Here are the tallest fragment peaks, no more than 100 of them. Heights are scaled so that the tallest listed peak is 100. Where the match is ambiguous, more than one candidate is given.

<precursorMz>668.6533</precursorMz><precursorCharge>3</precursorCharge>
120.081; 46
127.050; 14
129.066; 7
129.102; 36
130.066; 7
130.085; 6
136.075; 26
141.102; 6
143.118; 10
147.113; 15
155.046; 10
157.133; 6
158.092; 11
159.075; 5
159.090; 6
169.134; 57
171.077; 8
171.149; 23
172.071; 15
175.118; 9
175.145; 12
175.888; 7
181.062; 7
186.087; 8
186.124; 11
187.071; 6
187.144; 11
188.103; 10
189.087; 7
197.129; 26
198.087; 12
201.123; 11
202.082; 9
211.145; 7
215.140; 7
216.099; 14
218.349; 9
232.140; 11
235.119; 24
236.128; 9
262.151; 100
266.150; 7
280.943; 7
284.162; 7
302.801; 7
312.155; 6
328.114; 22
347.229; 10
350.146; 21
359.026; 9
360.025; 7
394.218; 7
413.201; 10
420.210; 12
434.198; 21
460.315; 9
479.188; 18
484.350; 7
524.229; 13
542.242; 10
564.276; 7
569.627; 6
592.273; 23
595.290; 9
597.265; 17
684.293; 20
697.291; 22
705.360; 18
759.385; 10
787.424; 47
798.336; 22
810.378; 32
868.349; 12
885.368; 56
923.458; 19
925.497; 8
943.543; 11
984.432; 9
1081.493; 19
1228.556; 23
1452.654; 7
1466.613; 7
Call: AFPHDELLPVSNSYGDSR (firm, 99%)
PTMs: none
Monoisotopic mass: 2002.9385 Da
Mass error: -0.2 ppm
Bond coverage: 11 of 17
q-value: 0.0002
From protein: Probable mannosyl-oligosaccharide alpha-1,2-mannosidase 1B (mns1B, Q4WRZ5)
Measured neutral mass: 2002.938 Da
Stretches of unproven order: A1-E6, G15-D16
Peak labels:
* 120.081 = imm(F)
* 136.075 = imm(Y)
* 158.092 = y1-NH3
* 175.118 = y1
* 262.151 = y2
* 266.150 = internal PVS-H2O
* 284.162 = internal PVS
* 350.146 = internal PHD
* 434.198 = y4
* 479.188 = internal PHDE
* 592.273 = internal PHDEL
* 597.265 = y5
* 684.293 = y6
* 697.291 = b6
* 798.336 = y7
* 810.378 = b7
* 868.349 = y8-NH3
* 885.368 = y8
* 923.458 = b8
* 984.432 = y9
* 1081.493 = y10

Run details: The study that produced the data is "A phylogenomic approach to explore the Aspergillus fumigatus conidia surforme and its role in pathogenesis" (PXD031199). Sample conditions: material: conidial surface peptides (trypsin shaving); medium: potato dextrose agar. Proteins were digested with trypsin. The instrument in this experiment was Q Exactive HF.